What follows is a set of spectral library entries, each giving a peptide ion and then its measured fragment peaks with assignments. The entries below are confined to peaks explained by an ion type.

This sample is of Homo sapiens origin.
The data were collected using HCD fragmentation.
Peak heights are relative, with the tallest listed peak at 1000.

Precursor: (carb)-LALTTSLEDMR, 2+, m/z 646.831
mass 129.102, h 889, label a1 / mass 157.097, h 878, label b1 / mass 157.133, h 147, label AL-CO internal
mass 158.092, h 92, label y1-NH3 / mass 175.119, h 265, label y1 / mass 185.128, h 157, label AL internal
mass 215.139, h 106, label LT internal / mass 228.134, h 1000, label b2 / mass 286.176, h 61, label ALT internal
mass 306.159, h 935, label y2 / mass 341.217, h 136, label b3 / mass 421.183, h 94, label y3
mass 750.344, h 209, label y6 / mass 851.393, h 306, label y7 / mass 952.438, h 350, label y8
mass 1136.562, h 99, label y10
Chance of being right: 0.99

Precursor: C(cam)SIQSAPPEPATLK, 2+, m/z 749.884
mass 101.071, h 70, label imm(Q) / mass 129.103, h 188, label y1-H2O / mass 130.087, h 95, label y1-NH3
mass 133.043, h 159, label a1 / mass 147.113, h 255, label y1 / mass 159.077, h 86, label SA internal
mass 173.129, h 104, label SI-CO internal / mass 201.124, h 121, label SI internal / mass 220.075, h 75, label a2
mass 230.060, h 118, label b2-H2O / mass 242.151, h 102, label IQ internal / mass 248.070, h 208, label b2
mass 260.197, h 49, label y2 / mass 324.156, h 62, label PPE internal / mass 343.144, h 297, label b3-H2O
mass 361.153, h 148, label b3 / mass 529.335, h 252, label y5 / mass 755.426, h 55, label y7
mass 834.479, h 66, label y8-H2O / mass 852.484, h 1000, label y8 / mass 923.522, h 154, label y9
mass 1010.551, h 226, label y10 / mass 1121.593, h 82, label y11-NH3 / mass 1138.608, h 64, label y11
Chance of being right: 0.99

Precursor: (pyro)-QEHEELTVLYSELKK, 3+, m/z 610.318
mass 110.072, h 169, label imm(H) / mass 129.103, h 771, label y1-H2O / mass 130.087, h 116, label y1-NH3
mass 136.076, h 734, label imm(Y) / mass 147.113, h 193, label y1 / mass 173.129, h 58, label TV-CO internal
mass 181.061, h 163, label b3-NH3++ / mass 187.145, h 182, label LT-CO internal / mass 201.124, h 60, label TV internal
mass 215.139, h 54, label LT internal / mass 217.083, h 177, label SE internal / mass 233.092, h 62, label YS-H2O internal
mass 242.186, h 279, label LK internal / mass 251.105, h 98, label YS internal / mass 267.109, h 52, label EH internal
mass 275.209, h 215, label y2 / mass 330.166, h 111, label SEL internal / mass 362.137, h 181, label YSE-H2O internal
mass 378.141, h 190, label b3 / mass 380.144, h 188, label YSE internal / mass 384.221, h 101, label y6++
mass 388.293, h 298, label y3 / mass 416.680, h 101, label b7-H2O++ / mass 425.682, h 133, label b7++
mass 475.216, h 92, label b8++ / mass 493.231, h 182, label LYSE internal / mass 507.186, h 242, label b4
mass 517.334, h 102, label y4 / mass 586.364, h 54, label y5-H2O / mass 604.369, h 600, label y5
mass 636.228, h 497, label b5 / mass 749.305, h 331, label b6 / mass 767.432, h 1000, label y6
mass 832.350, h 808, label b7-H2O / mass 850.359, h 140, label b7 / mass 880.515, h 492, label y7
mass 931.427, h 288, label b8-H2O / mass 979.580, h 116, label y8 / mass 1080.633, h 54, label y9
Chance of being right: 0.99